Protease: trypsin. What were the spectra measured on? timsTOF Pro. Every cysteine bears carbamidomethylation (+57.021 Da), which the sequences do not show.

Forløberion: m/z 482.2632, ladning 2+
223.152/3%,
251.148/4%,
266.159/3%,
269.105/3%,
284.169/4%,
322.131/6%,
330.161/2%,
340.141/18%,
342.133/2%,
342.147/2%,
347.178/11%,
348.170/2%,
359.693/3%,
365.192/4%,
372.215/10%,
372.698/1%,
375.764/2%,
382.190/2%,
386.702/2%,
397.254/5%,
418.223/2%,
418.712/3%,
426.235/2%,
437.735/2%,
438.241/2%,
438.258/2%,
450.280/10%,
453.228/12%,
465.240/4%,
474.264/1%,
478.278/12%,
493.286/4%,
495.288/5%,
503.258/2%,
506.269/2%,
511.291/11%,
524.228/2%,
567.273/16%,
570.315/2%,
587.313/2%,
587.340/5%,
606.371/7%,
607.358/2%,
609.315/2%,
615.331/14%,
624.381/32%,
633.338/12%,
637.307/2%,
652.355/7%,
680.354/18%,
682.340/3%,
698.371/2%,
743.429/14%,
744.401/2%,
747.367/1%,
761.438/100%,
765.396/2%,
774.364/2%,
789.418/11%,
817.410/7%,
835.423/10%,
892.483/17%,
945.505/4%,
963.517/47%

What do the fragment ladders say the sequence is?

In neutral form, the 2+ precursor at m/z 482.2632 has a mass of 962.512 Da.

y series, C-terminal residue first, counted from water plus a proton (19.018):
y2 284.169: +265.151 = a gap (could be H + K, in either order)
y3 397.254: +113.085 = L/I
y4 511.291: +114.037 = N
y5 624.381: +113.090 = L/I
y6 761.438: +137.057 = H
y7 892.483: +131.045 = M
Last y -> MH+ (whole peptide): 71.04 = A

b series | from N-terminus | start H+ (1.007):
b(n) 340.141: +339.134 = an unassigned stretch
b(n) 453.228: +113.087 = L/I
b(n) 567.273: +114.045 = N
b(n) 680.354: +113.081 = L/I
b(n) 817.410: +137.056 = H
Step from the final b ion to the whole peptide (MH+ - H2O): 128.10 = K

The sequence assigned to this spectrum is AMHINLHK, and its computed mass is 962.512 Da. Telling L from I takes more than these masses.

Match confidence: confident, 99%
Assigned peaks: 223.15 int HI-28, 251.15 int HI, 266.16 y2-18, 269.11 int MH, 284.17 y2, 322.13 b3-18, 340.14 b3, 365.19 int HIN, 382.19 int MHI, 397.25 y3, 453.23 b4, 478.28 int HINL, 493.29 y4-18, 511.29 y4, 567.27 b5, 607.36 y5-17, 624.38 y5, 652.36 a6, 680.35 b6, 744.40 y6-17, 761.44 y6, 789.42 a7, 817.41 b7, 892.48 y7, 963.52 precursor